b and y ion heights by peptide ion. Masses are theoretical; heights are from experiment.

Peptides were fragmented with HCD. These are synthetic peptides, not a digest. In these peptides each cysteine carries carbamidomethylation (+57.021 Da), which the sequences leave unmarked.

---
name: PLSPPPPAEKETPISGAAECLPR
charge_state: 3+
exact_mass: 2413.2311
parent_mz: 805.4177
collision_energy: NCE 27
masses: [211.144, 272.172, 298.176, 373.187, 385.256, 395.229, 480.732, 492.282, 545.286, 572.306, 585.800, 589.334, 622.830, 636.324, 671.356, 727.898, 745.366, 757.424, 764.893, 771.414, 816.403, 835.443, 864.933, 870.962, 873.425, 886.467, 913.459, 960.457, 961.986, 1010.512, 1059.038, 1073.541, 1102.554, 1143.604, 1159.096, 1170.594, 1244.652, 1271.641, 1400.684, 1922.964]
heights: [43.1, 5.4, 61.7, 1.6, 2.1, 4.7, 2.1, 3.2, 6.5, 2.6, 22.2, 2.6, 14.5, 4.2, 2.4, 4.2, 12.4, 2.3, 1.7, 3.4, 6.5, 1.8, 1.2, 1.4, 18.4, 2.3, 7.9, 30.6, 47.2, 82.3, 100.0, 5.0, 58.5, 1.8, 5.5, 21.4, 7.9, 4.6, 3.1, 2.0]
annotation: ["b2", "y2", "b3", "y6++", "y3", "b4", "y9++", "b5", "y4", "b11++", "y11++", "b6", "b12++", "y12++", "b13++", "b14++", "y6", "b8", "y14++", "b15++", "y7", "b17++", "y16++", "b18++", "y8", "b9", "y17++", "y9", "y18++", "y19++", "y20++", "y10", "y21++", "b11", "y22++", "y11", "b12", "y12", "y13", "y18"]

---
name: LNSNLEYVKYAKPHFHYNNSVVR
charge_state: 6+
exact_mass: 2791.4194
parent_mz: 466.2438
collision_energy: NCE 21
masses: [175.119, 228.134, 230.648, 274.187, 315.166, 373.256, 429.209, 457.230, 460.288, 531.285, 542.293, 577.962, 671.336, 778.387]
heights: [9.4, 18.7, 2.8, 100.0, 5.8, 29.5, 14.4, 6.2, 2.1, 10.8, 4.6, 3.0, 4.4, 3.0]
annotation: ["y1", "b2", "y4++", "y2", "b3", "y3", "b4", "y11+++", "y4", "b9++", "b5", "y14+++", "b6", "b19+++"]

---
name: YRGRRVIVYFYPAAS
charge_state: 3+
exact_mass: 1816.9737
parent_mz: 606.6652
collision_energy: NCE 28
masses: [106.050, 177.087, 248.124, 320.172, 345.177, 500.812, 508.240, 582.343, 655.878, 737.409, 785.936, 821.454, 856.973]
heights: [11.1, 20.0, 0.4, 0.5, 17.8, 1.0, 1.5, 3.0, 25.4, 100.0, 2.2, 66.0, 12.6]
annotation: ["y1", "y2", "y3", "b2", "y4", "b8++", "y5", "b9++", "b10++", "b11++", "b12++", "b13++", "b14++"]

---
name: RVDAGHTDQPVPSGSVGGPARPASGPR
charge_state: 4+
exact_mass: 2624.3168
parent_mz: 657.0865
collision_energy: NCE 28
masses: [175.119, 256.177, 292.661, 318.664, 329.193, 369.188, 371.204, 426.702, 483.267, 483.923, 487.262, 490.731, 499.262, 511.778, 516.946, 539.257, 549.297, 561.312, 584.315, 588.791, 591.983, 604.828, 633.339, 636.321, 637.318, 664.008, 676.855, 680.834, 681.344, 709.345, 709.695, 725.381, 737.369, 737.374, 752.381, 774.916, 823.442, 852.396, 887.471, 944.985, 980.454, 995.509, 1176.576, 1177.583]
heights: [0.3, 0.3, 0.1, 5.8, 0.2, 7.2, 4.2, 26.9, 0.4, 29.4, 0.2, 85.5, 2.0, 2.1, 0.6, 29.9, 3.2, 0.9, 1.0, 52.5, 0.9, 1.0, 3.7, 4.7, 1.7, 0.2, 4.4, 0.4, 0.4, 0.3, 0.3, 100.0, 0.7, 0.7, 0.8, 4.1, 25.5, 3.7, 4.1, 2.6, 5.4, 0.8, 2.0, 1.1]
annotation: ["y1", "b2", "y6++", "b6++", "y3", "b7++", "b3", "b8++", "y10++", "y16+++", "y5", "b9++", "b5", "y11++", "y17+++", "b10++", "y18+++", "y12++", "y6", "b11++", "y19+++", "y13++", "y14++", "b6", "b12++", "y21+++", "y15++", "b13++", "b21+++", "b14++", "y22+++", "y16++", "b7", "b23+++", "y24+++", "y17++", "y18++", "b8", "y19++", "y20++", "b9", "y21++", "b11", "b25++"]

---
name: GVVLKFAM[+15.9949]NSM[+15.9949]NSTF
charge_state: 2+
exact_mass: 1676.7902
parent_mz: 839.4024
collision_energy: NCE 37
masses: [157.097, 166.086, 256.166, 267.134, 369.250, 488.768, 497.345, 532.284, 644.413, 715.450, 761.357, 862.486, 976.528, 1063.560]
heights: [36.2, 23.6, 100.0, 20.3, 15.1, 0.9, 3.8, 3.5, 16.1, 11.9, 1.0, 4.8, 2.3, 2.0]
annotation: ["b2", "y1", "b3", "y2", "b4", "b9++", "b5", "b10++", "b6", "b7", "y13++", "b8", "b9", "b10"]

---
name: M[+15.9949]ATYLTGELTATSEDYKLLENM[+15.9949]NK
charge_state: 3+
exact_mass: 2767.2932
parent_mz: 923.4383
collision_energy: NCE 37
masses: [147.113, 219.080, 261.156, 320.127, 408.191, 483.191, 522.234, 651.277, 764.361, 836.398, 877.445, 1005.540, 1168.603, 1283.630, 1499.705, 1600.752]
heights: [7.9, 100.0, 15.8, 25.7, 4.7, 3.7, 13.9, 12.5, 18.3, 4.3, 18.1, 10.0, 7.8, 6.0, 4.7, 4.8]
annotation: ["y1", "b2", "y2", "b3", "y3", "b4", "y4", "y5", "y6", "y14++", "y7", "y8", "y9", "y10", "y12", "y13"]

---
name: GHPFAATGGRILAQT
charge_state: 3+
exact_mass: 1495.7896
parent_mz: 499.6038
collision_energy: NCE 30
masses: [120.066, 195.088, 248.124, 291.145, 292.140, 319.161, 341.669, 439.209, 476.741, 510.246, 533.283, 581.283, 589.825, 603.336, 625.344, 651.862, 682.331, 689.373, 815.473, 916.521, 1058.595, 1065.559, 1249.680]
heights: [33.3, 100.0, 2.3, 1.0, 2.1, 1.2, 1.3, 3.1, 5.0, 10.1, 9.7, 11.1, 14.9, 1.3, 24.4, 0.6, 1.3, 8.3, 2.6, 1.1, 0.8, 0.6, 0.6]
annotation: ["y1", "b2", "y2", "b6++", "b3", "y3", "b7++", "b4", "b10++", "b5", "b11++", "b6", "b12++", "y12++", "b13++", "y13++", "b7", "b14++", "y8", "y9", "y11", "b11", "b13"]

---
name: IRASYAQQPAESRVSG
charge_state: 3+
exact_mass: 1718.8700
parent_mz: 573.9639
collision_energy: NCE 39
masses: [163.071, 262.140, 270.192, 296.166, 331.685, 341.230, 395.714, 401.706, 418.241, 428.262, 459.743, 505.273, 591.325, 662.362, 705.353, 729.876, 790.421, 802.405, 918.479, 930.464]
heights: [4.9, 1.0, 4.8, 1.5, 5.9, 1.9, 1.9, 11.5, 3.5, 10.4, 1.4, 35.9, 50.0, 51.1, 31.8, 1.1, 32.9, 100.0, 8.6, 4.5]
annotation: ["y2", "y3", "b2", "b5++", "b6++", "b3", "b7++", "y8++", "y4", "b4", "b8++", "y5", "b5", "b6", "y7", "b13++", "b7", "y8", "b8", "y9"]

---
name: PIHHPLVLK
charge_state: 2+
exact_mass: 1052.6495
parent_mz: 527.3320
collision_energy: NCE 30
masses: [147.113, 211.144, 260.197, 348.203, 353.734, 359.265, 397.737, 422.264, 454.279, 472.349, 478.806, 485.262, 569.402, 695.399, 706.461, 794.467, 843.520, 907.551, 956.604]
heights: [61.5, 15.4, 36.9, 47.5, 6.6, 5.0, 18.3, 100.0, 5.8, 4.3, 14.5, 24.0, 71.9, 5.4, 55.2, 33.7, 49.3, 18.6, 4.4]
annotation: ["y1", "b2", "y2", "b3", "y6++", "y3", "b7++", "y7++", "b8++", "y4", "y8++", "b4", "y5", "b6", "y6", "b7", "y7", "b8", "y8"]